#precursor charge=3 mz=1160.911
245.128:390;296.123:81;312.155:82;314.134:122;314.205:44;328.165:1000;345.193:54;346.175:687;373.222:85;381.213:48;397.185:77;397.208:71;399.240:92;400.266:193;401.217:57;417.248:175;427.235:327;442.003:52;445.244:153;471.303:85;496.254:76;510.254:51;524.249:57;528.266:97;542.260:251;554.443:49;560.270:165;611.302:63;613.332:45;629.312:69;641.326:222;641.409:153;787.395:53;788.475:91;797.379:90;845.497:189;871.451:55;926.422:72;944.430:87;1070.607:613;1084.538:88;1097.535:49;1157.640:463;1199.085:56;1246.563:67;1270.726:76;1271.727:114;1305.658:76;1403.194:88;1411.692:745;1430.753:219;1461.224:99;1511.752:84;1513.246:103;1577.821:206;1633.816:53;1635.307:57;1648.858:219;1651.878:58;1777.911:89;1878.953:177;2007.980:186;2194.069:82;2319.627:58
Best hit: DVPFTVPDTITTWETEAFC[Carbamidomethyl]LSPQGFGLAPRK
Estimated confidence: almost certain, 99%
Theoretical neutral mass: 3479.7071 Da | Explained intensity: 76% | Bond coverage: 21 of 30 | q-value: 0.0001 | From protein: Alpha-2-macroglobulin bait region domain-containing protein (LOC115568978, A0A671UBV1) | Residues: 762-792 | Taxon: Sparus aurata | Neutral mass: 3479.711 Da
Ions assigned: 245.128 is internal PF; 296.123 is internal PDT-H2O; 312.155 is b3; 314.134 is internal PDT; 328.165 is internal PFT-H2O; 346.175 is internal PFT; 400.266 is y3; 445.244 is internal VPFT; 471.303 is y4; 528.266 is internal PDTIT; 542.260 is b5-H2O; 560.270 is b5; 629.312 is internal PDTITT; 641.326 is b6-H2O; 641.409 is y6; 788.475 is y7; 845.497 is y8; 1070.607 is y10; 1097.535 is y19^2+; 1157.640 is y11; 1270.726 is y12; 1271.727 is y12 isotope; 1305.658 is y23^2+; 1411.692 is y25^2+; 1430.753 is y13; 1461.224 is y26^2+; 1511.752 is y27^2+; 1577.821 is y14; 1633.816 is y29^2+; 1648.858 is y15; 1777.911 is y16; 1878.953 is y17; 2007.980 is y18; 2194.069 is y19

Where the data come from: Material from Sparus aurata was analysed. Recorded for this sample: material: skin mucus; treatment: hypoxia. The proteins were cleaved with trypsin. Acquisition instrument: Q Exactive.